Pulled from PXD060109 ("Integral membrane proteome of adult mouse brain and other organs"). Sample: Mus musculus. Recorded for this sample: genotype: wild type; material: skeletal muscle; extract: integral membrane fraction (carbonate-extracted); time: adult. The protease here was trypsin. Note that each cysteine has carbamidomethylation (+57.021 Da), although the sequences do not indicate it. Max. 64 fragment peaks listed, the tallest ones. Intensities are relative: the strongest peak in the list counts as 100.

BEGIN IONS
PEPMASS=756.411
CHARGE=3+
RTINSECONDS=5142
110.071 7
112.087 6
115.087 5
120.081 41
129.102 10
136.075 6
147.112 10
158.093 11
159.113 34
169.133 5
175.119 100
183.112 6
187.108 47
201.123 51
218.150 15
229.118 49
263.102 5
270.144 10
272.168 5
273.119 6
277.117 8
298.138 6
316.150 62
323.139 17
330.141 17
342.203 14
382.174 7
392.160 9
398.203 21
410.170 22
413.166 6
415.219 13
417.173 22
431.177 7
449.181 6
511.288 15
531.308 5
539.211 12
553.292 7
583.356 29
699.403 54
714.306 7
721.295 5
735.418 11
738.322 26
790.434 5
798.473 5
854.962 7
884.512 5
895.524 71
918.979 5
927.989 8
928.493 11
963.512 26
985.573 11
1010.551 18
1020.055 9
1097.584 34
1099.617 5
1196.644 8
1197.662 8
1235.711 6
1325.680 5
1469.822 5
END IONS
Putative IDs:
  DLLAEQQPHHLTTTVPLTPR: confident
PTMs: none | Explained intensity: 35% | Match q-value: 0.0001 | Species: Mus musculus | Residues whose order the peaks leave open: D1-L2, E5-Q7, P8-H9, H10-L11, T13-V15, P16-T18
Interpreted peaks: 110.071 (immonium H), 112.087 (immonium R-NH3), 158.093 (y1-NH3), 175.119 (y1), 201.123 (a2), 229.118 (b2), 272.168 (y2), 342.203 (b3), 583.356 (y5), 735.418 (y13(2+)), 790.434 (y14-H2O(2+)), 854.962 (y15-NH3(2+)), 884.512 (y8), 927.989 (y16(2+)), 928.493 (y16(2+) 13C), 963.512 (y17(2+)), 985.573 (y9), 1020.055 (y18(2+)), 1235.711 (y11), 1469.822 (y13)